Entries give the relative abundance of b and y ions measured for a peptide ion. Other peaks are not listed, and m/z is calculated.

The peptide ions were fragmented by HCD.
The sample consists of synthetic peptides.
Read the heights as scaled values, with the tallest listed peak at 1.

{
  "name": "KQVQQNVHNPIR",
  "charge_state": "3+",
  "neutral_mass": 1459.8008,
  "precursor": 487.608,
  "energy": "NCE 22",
  "peaks": [[175.119, 0.104, "y1"], [257.161, 0.038, "b2"], [318.682, 0.198, "y5^2+"], [356.229, 0.054, "b3"], [363.698, 0.117, "b6^2+"], [368.217, 0.051, "y6^2+"], [385.256, 0.261, "y3"], [413.233, 0.046, "b7^2+"], [425.238, 0.035, "y7^2+"], [481.762, 0.352, "b8^2+"], [484.288, 0.030, "b4"], [489.267, 0.078, "y8^2+"], [499.299, 0.364, "y4"], [538.783, 0.303, "b9^2+"], [553.297, 0.159, "y9^2+"], [587.310, 0.013, "b10^2+"], [602.831, 0.615, "y10^2+"], [612.346, 0.032, "b5"], [636.358, 0.360, "y5"], [643.852, 0.102, "b11^2+"], [666.860, 1.000, "y11^2+"], [726.389, 0.106, "b6"], [735.426, 0.034, "y6"], [825.458, 0.129, "b7"], [849.469, 0.026, "y7"]]
}

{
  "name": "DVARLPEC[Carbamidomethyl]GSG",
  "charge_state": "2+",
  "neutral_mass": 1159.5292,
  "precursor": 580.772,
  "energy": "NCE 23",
  "peaks": [[163.071, 0.327, "y2"], [215.103, 0.346, "b2"], [220.093, 0.262, "y3"], [286.140, 0.071, "b3"], [380.123, 0.405, "y4"], [391.214, 0.023, "b7^2+"], [442.241, 0.408, "b4"], [471.229, 0.188, "b8^2+"], [473.724, 0.091, "y9^2+"], [499.740, 0.391, "b9^2+"], [509.166, 0.042, "y5"], [543.256, 0.706, "b10^2+"], [555.325, 1.000, "b5"], [606.219, 0.729, "y6"], [652.378, 0.066, "b6"], [719.303, 0.249, "y7"], [781.420, 0.534, "b7"], [875.404, 0.133, "y8"], [941.451, 0.404, "b8"], [946.441, 0.371, "y9"], [998.472, 0.331, "b9"]]
}

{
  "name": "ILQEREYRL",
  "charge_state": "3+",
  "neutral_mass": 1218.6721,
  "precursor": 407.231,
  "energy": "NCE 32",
  "peaks": [[132.102, 0.033, "y1"], [227.175, 0.016, "b2"], [288.203, 0.015, "y2"], [368.709, 0.041, "y5^2+"], [433.230, 0.043, "y6^2+"], [451.266, 0.087, "y3"], [497.259, 1.000, "y7^2+"], [553.801, 0.748, "y8^2+"], [580.309, 0.032, "y4"]]
}

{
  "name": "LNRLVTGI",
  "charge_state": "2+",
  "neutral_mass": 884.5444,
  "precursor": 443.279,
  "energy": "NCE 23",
  "peaks": [[132.102, 0.311, "y1"], [189.123, 0.685, "y2"], [228.134, 0.034, "b2"], [290.171, 0.577, "y3"], [298.698, 0.011, "b5^2+"], [349.221, 0.060, "b6^2+"], [377.732, 0.154, "b7^2+"], [384.235, 0.066, "b3"], [389.239, 0.043, "y4"], [497.319, 0.113, "b4"], [502.324, 0.021, "y5"], [596.388, 1.000, "b5"], [658.425, 0.106, "y6"], [697.436, 0.861, "b6"], [754.457, 0.623, "b7"], [772.468, 0.236, "y7"]]
}

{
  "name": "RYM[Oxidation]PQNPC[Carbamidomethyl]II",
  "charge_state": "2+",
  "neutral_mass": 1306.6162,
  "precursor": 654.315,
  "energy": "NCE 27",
  "peaks": [[132.102, 0.054, "y1"], [245.186, 0.127, "y2"], [320.172, 0.033, "b2"], [403.684, 0.209, "b6^2+"], [452.211, 0.187, "b7^2+"], [467.207, 0.435, "b3"], [502.269, 0.240, "y4"], [532.226, 0.110, "b8^2+"], [588.768, 0.059, "b9^2+"], [692.318, 0.218, "b5"], [806.361, 1.000, "b6"], [841.424, 0.086, "y7"], [1063.445, 0.378, "b8"], [1176.529, 0.045, "b9"]]
}